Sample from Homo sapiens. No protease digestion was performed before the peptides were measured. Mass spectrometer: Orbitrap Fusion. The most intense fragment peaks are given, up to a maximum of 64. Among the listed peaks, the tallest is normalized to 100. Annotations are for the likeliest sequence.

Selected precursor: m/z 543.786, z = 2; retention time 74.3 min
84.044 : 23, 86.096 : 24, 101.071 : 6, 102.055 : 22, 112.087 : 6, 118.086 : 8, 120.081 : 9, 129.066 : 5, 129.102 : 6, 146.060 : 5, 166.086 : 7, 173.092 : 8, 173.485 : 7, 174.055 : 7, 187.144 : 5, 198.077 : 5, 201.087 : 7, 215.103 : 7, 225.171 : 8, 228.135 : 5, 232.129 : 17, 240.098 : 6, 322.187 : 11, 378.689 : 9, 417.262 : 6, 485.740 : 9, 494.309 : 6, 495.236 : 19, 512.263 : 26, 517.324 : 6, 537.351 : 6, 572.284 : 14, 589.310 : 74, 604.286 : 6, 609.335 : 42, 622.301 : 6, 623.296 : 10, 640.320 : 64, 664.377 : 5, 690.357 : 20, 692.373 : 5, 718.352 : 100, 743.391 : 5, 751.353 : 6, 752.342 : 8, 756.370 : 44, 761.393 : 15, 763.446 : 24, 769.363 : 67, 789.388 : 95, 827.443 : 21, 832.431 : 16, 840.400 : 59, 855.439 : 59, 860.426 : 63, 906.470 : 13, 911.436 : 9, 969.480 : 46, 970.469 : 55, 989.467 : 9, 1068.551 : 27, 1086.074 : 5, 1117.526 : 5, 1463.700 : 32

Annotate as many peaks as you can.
[(118.086, "y1"), (232.129, "y2"), (494.309, "b4"), (609.335, "b5"), (756.370, "b6"), (378.689, "b6(2+)"), (855.439, "b7"), (969.480, "b8"), (215.103, "y2-NH3"), (692.373, "b6-CH4SO"), (84.044, "a1"), (827.443, "a7"), (86.096, "imm. L/I"), (101.071, "imm. Q"), (112.087, "imm. R-NH3")]

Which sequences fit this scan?
1. (-17.03)-QLIRDM(+15.99)VNV	0.99

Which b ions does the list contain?
b4, b5, b6, b7 and b8.

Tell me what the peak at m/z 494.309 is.
mz=494.309; ion=b4; description=the first 4 residues (QLIR), charge 1+

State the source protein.
Protein mono-ADP-ribosyltransferase PARP4 (PARP4, Q9UKK3), residues 351 to 359.

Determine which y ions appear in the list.
y1 and y2.